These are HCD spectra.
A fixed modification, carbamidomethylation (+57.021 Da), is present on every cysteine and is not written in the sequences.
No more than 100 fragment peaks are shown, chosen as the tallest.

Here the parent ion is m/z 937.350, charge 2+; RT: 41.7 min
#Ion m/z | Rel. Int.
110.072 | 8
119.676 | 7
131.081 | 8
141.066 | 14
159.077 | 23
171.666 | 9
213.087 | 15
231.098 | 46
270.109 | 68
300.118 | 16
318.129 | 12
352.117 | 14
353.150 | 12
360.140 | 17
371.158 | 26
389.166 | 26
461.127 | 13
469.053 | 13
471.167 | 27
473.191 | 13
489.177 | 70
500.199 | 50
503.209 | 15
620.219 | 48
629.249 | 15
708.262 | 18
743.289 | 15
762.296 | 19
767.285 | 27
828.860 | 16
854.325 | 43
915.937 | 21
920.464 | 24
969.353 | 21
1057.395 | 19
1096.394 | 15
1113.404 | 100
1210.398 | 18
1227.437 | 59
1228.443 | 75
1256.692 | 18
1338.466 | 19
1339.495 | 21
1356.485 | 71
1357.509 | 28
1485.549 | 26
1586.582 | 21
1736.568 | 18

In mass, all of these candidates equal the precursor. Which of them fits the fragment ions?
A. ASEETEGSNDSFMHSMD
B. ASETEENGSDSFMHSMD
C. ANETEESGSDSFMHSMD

Choose B, ASETEENGSDSFMHSMD.

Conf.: 99%
Interpreted peaks: 352.117 (y3), 489.177 (y4), 620.219 (y5), 767.285 (y6), 854.325 (y7), 969.353 (y8), 1113.404 (y10), 1227.437 (y11), 1356.485 (y12), 1485.549 (y13), 1586.582 (y14), 159.077 (b2), 389.166 (b4), 471.167 (y4-H2O), 1210.398 (y11-NH3), 1338.466 (y12-H2O), 141.066 (b2-H2O), 270.109 (b3-H2O), 371.158 (b4-H2O), 500.199 (b5-H2O), 629.249 (b6-H2O), 743.289 (b7-H2O), 131.081 (a2), 213.087 (internal ET-H2O), 231.098 (internal ET), 300.118 (internal SET-H2O), 318.129 (internal SET), 360.140 (internal ETE), 503.209 (internal SFMH), 110.072 (immonium H), 1228.443 (y11 13C)